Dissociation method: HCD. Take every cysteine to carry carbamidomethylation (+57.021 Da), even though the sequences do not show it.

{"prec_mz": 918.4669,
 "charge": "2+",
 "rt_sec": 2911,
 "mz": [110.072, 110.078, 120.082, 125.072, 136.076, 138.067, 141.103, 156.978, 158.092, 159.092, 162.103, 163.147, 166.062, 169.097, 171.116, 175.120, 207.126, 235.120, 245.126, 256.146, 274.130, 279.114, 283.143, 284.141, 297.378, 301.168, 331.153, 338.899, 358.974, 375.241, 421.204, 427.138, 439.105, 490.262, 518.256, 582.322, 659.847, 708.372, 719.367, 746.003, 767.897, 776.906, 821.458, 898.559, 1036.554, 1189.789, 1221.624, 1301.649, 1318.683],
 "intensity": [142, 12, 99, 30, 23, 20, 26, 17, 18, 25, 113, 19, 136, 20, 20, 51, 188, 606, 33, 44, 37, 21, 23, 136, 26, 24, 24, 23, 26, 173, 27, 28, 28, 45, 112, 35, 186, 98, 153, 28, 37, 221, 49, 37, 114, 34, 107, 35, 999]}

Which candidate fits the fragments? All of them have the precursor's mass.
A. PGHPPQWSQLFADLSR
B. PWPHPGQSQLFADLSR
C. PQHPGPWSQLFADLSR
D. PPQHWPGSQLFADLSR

Candidate B. Series b and y, matched ions: 6 for A, 12 for B, 6 for C and 6 for D.

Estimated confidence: 99%
Assigned peaks:
- immonium H, 110.072
- immonium F, 120.082
- y1-NH3+, 158.092
- immonium W, 159.092
- y1+, 175.120
- PH-CO internal, 207.126
- PH internal, 235.120
- y2-NH3+, 245.126
- a2+, 256.146
- PGQ internal, 283.143
- b2+, 284.141
- y3+, 375.241
- WPH internal, 421.204
- y4+, 490.262
- b4+, 518.256
- y12++, 659.847
- y6+, 708.372
- y13-H2O++, 719.367
- y14-H2O++, 767.897
- y14++, 776.906
- y7+, 821.458
- y9+, 1036.554
- y11+, 1221.624
- y12-NH3+, 1301.649
- y12+, 1318.683